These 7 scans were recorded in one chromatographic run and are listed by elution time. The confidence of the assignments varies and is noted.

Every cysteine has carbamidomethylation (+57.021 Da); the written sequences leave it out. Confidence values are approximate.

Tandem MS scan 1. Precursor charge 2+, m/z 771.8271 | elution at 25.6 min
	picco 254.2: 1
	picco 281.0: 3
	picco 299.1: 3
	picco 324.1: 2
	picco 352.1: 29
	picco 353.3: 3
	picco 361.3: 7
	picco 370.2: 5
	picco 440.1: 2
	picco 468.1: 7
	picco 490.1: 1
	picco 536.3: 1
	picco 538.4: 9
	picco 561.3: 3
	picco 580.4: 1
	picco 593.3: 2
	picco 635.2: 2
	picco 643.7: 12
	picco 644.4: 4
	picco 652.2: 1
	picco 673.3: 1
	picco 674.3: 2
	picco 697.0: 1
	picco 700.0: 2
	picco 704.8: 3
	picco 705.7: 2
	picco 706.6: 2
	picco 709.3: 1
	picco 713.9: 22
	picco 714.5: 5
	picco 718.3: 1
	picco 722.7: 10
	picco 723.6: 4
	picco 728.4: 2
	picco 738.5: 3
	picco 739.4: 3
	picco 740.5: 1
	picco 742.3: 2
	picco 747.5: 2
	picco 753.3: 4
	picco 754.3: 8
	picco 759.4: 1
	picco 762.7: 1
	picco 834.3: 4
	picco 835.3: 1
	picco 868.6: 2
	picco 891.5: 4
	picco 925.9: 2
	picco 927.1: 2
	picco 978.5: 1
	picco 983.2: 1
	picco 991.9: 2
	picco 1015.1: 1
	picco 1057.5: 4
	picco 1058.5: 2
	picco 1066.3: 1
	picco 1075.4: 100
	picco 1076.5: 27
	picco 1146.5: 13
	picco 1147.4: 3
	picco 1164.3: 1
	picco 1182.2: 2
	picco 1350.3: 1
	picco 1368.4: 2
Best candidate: ASS[Phospho]AAPSGSGEAESVR (low); AS[Phospho]SAAPSGSGEAESVR (low)
Matched peaks (first sequence): {"b4-H3PO4": 299.1, "y3": 361.3, "b5-H3PO4": 370.2, "b5": 468.1, "y11^2": 538.4, "y5": 561.3, "y14-H3PO4^2": 643.7, "prec-H3PO4^2": 722.7, "y7": 747.5, "y8": 834.3, "y9": 891.5, "y11-H2O": 1057.5, "y11": 1075.4, "y11 iso1": 1076.5, "y12": 1146.5, "y12 iso1": 1147.4, "b13": 1182.2}

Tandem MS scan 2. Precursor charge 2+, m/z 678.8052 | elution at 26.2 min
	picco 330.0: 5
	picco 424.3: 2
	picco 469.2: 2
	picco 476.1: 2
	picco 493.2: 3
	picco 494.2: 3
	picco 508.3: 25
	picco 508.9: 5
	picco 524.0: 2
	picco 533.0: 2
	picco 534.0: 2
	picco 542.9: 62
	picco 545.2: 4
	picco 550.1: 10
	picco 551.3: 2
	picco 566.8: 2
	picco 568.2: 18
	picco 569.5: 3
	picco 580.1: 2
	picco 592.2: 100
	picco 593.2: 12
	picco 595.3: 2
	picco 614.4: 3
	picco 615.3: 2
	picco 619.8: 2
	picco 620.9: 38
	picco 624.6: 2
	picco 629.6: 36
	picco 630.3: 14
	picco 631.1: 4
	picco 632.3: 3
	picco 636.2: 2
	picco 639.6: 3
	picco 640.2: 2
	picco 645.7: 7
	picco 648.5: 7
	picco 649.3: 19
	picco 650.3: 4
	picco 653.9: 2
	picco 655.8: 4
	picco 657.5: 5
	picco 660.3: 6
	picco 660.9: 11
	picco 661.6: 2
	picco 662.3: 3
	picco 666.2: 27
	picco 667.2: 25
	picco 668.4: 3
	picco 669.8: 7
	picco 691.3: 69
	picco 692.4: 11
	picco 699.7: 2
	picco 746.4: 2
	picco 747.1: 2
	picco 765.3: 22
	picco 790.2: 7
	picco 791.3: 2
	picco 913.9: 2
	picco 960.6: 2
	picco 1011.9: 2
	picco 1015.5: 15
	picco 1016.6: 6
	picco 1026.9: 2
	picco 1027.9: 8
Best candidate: S[Phospho]SSPQVVPSSSSK (low); SSS[Phospho]PQVVPSSSSK (low); SS[Phospho]SPQVVPSSSSK (very low)
Matched peaks (first sequence): {"b5-H3PO4": 469.2, "y10^2": 508.3, "y11-H2O^2": 542.9, "b5-NH3": 550.1, "b5-NH3 iso1": 551.3, "b6-H3PO4": 568.2, "y6": 592.2, "y6 iso1": 593.2, "prec-H3PO4^2": 629.6, "b6-NH3": 649.3, "b6-NH3 iso1": 650.3, "b6": 666.2, "prec-H2O^2": 669.8, "y7": 691.3, "y7 iso1": 692.4, "b7": 765.3, "y10": 1015.5, "y10 iso1": 1016.6}

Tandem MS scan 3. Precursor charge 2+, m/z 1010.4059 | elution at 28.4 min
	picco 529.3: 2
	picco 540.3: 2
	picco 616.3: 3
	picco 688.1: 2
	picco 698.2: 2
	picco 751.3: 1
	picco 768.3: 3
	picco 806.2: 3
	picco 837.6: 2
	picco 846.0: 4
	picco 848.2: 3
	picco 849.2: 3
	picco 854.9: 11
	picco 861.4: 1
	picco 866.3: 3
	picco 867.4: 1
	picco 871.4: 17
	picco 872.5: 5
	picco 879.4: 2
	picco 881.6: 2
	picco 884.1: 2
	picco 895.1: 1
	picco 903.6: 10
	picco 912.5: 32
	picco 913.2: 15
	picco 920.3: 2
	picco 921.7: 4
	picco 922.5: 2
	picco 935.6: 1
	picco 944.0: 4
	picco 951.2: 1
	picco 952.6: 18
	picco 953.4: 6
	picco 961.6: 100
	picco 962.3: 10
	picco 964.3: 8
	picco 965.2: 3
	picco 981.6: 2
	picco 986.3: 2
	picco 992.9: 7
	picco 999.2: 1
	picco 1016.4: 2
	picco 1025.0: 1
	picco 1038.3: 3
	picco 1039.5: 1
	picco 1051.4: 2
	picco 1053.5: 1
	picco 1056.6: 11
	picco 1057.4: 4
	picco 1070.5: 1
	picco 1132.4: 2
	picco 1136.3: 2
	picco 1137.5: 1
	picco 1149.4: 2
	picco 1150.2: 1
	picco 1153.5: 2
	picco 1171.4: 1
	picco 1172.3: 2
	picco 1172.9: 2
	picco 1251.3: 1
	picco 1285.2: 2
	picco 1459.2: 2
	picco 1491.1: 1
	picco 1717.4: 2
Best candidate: S[Phospho]GSS[Phospho]QELDGKPSASPQER (low); SGS[Phospho]S[Phospho]QELDGKPSASPQER (low); S[Phospho]GS[Phospho]SQELDGKPSASPQER (very low)
Matched peaks (first sequence): {"y4": 529.3, "y5": 616.3, "b7-H3PO4": 751.3, "y15-H3PO4^2": 806.2, "y15-H2O^2": 846.0, "b7": 849.2, "y15^2": 854.9, "b8-H3PO4": 866.3, "b8-H3PO4 iso1": 867.4, "y8": 871.4, "y8 iso1": 872.5, "prec-H3PO4^2": 961.6, "b8": 964.3, "b8 iso1": 965.2, "y9-H2O": 981.6, "b10-H3PO4": 1051.4, "y10": 1056.6, "y10 iso1": 1057.4, "b10": 1149.4, "b10 iso1": 1150.2}

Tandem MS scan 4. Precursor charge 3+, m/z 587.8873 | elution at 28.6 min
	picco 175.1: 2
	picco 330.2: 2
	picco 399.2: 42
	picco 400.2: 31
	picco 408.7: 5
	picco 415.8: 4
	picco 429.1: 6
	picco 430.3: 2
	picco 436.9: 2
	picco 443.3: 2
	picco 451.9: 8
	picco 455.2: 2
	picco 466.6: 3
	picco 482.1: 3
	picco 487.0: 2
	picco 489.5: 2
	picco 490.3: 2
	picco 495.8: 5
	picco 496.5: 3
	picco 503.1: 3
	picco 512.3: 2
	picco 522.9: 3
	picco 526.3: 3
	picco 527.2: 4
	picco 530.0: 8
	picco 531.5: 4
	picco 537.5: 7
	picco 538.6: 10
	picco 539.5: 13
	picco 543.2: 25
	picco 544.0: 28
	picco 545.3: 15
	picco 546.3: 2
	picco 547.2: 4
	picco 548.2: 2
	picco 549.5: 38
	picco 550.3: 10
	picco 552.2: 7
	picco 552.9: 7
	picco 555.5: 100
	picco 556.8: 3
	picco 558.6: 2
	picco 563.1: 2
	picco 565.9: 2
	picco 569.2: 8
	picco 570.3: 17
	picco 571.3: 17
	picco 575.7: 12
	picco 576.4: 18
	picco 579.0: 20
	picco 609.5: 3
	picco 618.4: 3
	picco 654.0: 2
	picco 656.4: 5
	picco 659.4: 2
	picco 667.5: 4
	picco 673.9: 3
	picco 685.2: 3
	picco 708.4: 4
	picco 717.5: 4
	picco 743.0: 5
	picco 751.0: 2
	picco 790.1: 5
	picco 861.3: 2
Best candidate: SS[Phospho]S[Phospho]PRGEASSLNGESH (very low); S[Phospho]SS[Phospho]PRGEASSLNGESH (very low); S[Phospho]S[Phospho]SPRGEASSLNGESH (very low)
Matched peaks (first sequence): {"y8^2": 415.8, "y4": 429.1, "y4 iso1": 430.3, "y5": 543.2, "y11^2": 544.0, "prec-H3PO4^3": 555.5, "b12-H3PO4^2": 618.4, "y6": 656.4, "b7": 861.3}

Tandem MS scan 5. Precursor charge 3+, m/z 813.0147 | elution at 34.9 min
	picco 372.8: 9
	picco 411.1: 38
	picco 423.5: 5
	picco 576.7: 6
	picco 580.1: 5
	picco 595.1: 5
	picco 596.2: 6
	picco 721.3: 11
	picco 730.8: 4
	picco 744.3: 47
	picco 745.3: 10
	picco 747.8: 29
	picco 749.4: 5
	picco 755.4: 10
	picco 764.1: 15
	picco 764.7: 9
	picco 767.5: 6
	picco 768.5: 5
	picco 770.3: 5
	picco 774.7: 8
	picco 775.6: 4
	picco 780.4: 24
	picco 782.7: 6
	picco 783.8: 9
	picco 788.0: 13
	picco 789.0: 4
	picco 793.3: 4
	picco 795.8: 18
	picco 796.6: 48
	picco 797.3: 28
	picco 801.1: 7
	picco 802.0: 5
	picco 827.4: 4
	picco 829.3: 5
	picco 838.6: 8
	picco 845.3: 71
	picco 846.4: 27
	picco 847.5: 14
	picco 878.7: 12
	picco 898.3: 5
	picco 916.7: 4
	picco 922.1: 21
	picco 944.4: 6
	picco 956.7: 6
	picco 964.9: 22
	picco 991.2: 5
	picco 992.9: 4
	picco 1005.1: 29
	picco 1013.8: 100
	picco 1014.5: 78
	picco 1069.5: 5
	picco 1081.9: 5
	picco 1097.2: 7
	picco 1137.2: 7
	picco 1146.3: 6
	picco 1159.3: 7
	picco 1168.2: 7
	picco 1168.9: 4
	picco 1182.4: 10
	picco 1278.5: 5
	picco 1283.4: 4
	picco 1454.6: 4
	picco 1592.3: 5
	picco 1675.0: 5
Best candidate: [Gln->pyro-Glu]-QGGGQPSSFS[Phospho]PGQSQVTPQDQEK (moderate); [Gln->pyro-Glu]-QGGGQPSS[Phospho]FSPGQSQVTPQDQEK (very low)
Matched peaks (first sequence): {"y6^2": 372.8, "b5": 411.1, "b7": 595.1, "y13^2": 721.3, "y6": 744.3, "y6 iso1": 745.3, "b16-H3PO4^2 or b15^2": 747.8, "prec-H3PO4^3": 780.4, "b16-H2O^2": 788.0, "y14-H2O^2": 795.8, "b16^2": 796.6, "y7-H2O": 827.4, "y7": 845.3, "y7 iso1": 846.4, "y15^2": 878.7, "b10-H3PO4": 898.3, "y17-H3PO4^2": 916.7, "y16^2": 922.1, "y8": 944.4, "y18-H3PO4^2": 964.9, "y18-H2O^2": 1005.1, "y18^2": 1013.8, "b22-H3PO4^2": 1097.2, "b13": 1278.5}

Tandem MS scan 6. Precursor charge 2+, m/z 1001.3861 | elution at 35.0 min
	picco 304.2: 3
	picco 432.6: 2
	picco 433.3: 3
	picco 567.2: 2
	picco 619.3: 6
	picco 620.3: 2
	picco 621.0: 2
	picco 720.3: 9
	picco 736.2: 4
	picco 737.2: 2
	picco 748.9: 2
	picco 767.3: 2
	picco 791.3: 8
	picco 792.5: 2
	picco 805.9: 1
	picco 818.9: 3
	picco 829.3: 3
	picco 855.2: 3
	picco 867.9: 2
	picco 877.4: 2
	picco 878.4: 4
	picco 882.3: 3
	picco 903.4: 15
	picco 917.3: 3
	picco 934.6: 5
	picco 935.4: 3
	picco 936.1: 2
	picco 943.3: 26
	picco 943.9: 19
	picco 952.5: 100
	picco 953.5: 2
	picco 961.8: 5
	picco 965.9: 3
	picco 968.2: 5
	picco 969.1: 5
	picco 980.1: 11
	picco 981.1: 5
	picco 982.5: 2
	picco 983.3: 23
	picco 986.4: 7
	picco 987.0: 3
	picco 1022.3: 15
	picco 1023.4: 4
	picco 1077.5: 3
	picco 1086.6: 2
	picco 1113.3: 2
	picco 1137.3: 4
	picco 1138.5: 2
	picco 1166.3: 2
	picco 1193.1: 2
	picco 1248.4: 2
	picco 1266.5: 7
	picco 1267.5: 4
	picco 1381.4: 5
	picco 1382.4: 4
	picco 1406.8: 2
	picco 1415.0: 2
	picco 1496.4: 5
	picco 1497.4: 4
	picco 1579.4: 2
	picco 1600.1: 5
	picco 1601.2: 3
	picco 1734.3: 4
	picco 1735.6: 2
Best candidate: APVGT[Phospho]DDEDSGSATWEER (very high)
PTMs: phosphorylation on T5
Chemical formula: C78H117N22O38P
Matched peaks: {"y2": 304.2, "y3": 433.3, "y4": 619.3, "y4 iso1": 620.3, "b6": 621.0, "y5": 720.3, "b7": 736.2, "b7 iso1": 737.2, "y13^2": 748.9, "b8-H3PO4": 767.3, "y6": 791.3, "y6 iso1": 792.5, "y15-H3PO4^2": 818.9, "y15^2": 867.9, "y7": 878.4, "b9-H3PO4": 882.3, "prec-H3PO4^2": 952.5, "y17^2": 965.9, "b9": 980.1, "b9 iso1": 981.1, "y9": 1022.3, "y9 iso1": 1023.4, "b12-H3PO4": 1113.3, "y10": 1137.3, "b12-H2O": 1193.1, "y11-H2O": 1248.4, "y11": 1266.5, "y11 iso1": 1267.5, "y12": 1381.4, "y12 iso1": 1382.4, "y13": 1496.4, "y13 iso1": 1497.4, "y14-H3PO4": 1579.4, "y16-H3PO4": 1735.6}

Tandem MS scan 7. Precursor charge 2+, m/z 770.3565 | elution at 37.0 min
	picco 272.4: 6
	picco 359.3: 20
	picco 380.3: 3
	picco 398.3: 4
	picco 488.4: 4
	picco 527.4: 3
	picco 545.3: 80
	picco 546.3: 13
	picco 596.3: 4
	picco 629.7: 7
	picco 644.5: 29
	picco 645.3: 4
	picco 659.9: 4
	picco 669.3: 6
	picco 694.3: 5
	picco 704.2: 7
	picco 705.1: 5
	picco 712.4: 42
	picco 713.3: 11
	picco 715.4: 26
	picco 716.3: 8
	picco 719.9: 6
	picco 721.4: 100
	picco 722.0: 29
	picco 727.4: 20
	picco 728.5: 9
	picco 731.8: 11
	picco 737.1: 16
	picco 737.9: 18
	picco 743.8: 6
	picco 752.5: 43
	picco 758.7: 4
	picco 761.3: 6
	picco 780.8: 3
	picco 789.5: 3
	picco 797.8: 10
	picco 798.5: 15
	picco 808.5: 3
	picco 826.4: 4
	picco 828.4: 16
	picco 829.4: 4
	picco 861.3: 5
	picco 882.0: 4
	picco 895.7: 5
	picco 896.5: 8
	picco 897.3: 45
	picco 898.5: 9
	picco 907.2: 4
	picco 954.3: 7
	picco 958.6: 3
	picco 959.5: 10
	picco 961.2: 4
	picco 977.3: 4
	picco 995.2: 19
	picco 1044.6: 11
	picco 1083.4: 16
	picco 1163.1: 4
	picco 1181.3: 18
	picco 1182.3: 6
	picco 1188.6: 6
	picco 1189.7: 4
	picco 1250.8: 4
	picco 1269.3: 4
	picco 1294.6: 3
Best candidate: LAS[Phospho]GSSELAVGESPR (high); LASGS[Phospho]SELAVGESPR (very low)
PTMs: phosphorylation on S3
Chemical formula: C60H103N18O27P
Matched peaks (first sequence): {"y2": 272.4, "y3": 359.3, "b5-H3PO4": 398.3, "y4": 488.4, "y5-H2O": 527.4, "y5": 545.3, "y5 iso1": 546.3, "y6": 644.5, "b7-H2O": 694.3, "b7": 712.4, "b7 iso1": 713.3, "y7": 715.4, "y7 iso1": 716.3, "prec-H3PO4^2": 721.4, "b8-H3PO4": 727.4, "b8-H3PO4 iso1": 728.5, "b9-H3PO4": 798.5, "y8": 828.4, "y8 iso1": 829.4, "b9": 896.5, "b10-H3PO4": 897.3, "b10-H3PO4 iso1": 898.5, "y10": 1044.6, "b12-H3PO4": 1083.4, "y12": 1188.6, "y12 iso1": 1189.7}

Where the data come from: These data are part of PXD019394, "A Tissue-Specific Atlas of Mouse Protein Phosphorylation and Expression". Sample organism: Mus musculus. Sample conditions: run type: fraction series; material: testis; extract: phosphopeptides, SCX-IMAC enrichment; fraction: 4. Protease for the digest: trypsin. The instrument was LTQ Orbitrap, and the fragmentation method was CID. Fragment tolerance: 0.5 m/z.